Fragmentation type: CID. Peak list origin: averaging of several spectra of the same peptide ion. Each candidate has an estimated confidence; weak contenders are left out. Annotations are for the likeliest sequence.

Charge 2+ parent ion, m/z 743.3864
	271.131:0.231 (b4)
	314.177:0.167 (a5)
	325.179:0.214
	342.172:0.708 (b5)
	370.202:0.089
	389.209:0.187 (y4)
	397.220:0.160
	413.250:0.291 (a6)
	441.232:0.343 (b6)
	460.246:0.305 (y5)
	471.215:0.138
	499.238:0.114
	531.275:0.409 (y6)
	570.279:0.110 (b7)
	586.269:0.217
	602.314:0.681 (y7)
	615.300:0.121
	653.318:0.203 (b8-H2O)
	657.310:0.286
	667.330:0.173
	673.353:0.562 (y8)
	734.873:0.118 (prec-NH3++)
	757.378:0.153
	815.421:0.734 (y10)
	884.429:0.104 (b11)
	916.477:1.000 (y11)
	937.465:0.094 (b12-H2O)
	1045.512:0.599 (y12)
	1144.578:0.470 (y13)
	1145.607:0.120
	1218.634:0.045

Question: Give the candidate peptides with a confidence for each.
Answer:
#1 AGAAAVETAAAAAAANGK (prob. 99%)

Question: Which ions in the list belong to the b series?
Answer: b4, b5, b6, b7 and b11.

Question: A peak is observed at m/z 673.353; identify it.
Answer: m/z 673.353 is assigned as y8, that is, the last 8 residues (AAAAANGK), charge 1+.